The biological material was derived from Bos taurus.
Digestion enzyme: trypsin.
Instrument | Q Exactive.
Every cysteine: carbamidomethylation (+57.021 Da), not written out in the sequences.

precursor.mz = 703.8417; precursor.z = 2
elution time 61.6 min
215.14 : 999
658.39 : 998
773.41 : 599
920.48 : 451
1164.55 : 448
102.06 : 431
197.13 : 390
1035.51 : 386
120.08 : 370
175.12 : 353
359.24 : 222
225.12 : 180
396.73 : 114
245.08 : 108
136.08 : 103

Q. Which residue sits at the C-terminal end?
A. R, that is, arginine.

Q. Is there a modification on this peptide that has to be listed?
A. No modification to report.

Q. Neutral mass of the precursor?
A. By the relation M = (m/z − 1.00728) × 2, M is 1405.669 Da.

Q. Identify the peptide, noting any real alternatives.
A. EIEDFDGLEALR
Confidence in the match: 99%

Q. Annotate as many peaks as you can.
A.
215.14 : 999 [a2]
658.39 : 998 [y6]
773.41 : 599 [y7]
920.48 : 451 [y8]
1164.55 : 448 [y10]
102.06 : 431 [a1]
197.13 : 390 [?]
1035.51 : 386 [y9]
120.08 : 370 [imm F]
175.12 : 353 [y1]
359.24 : 222 [y3]
225.12 : 180 [b2-H2O]
396.73 : 114 [?]
245.08 : 108 [internal ED]
136.08 : 103 [?]

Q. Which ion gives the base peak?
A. mz=215.14; ion=a2; description=the first 2 residues (EI), charge 1+, minus CO

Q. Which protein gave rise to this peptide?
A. Ran GTPase-activating protein 1 (RANGAP1, A0A3Q1NF03), residues 76 to 87.

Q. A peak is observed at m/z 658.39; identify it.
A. The ion y6 gives the peak at m/z 658.39; it corresponds to the last 6 residues (GLEALR), charge 1+.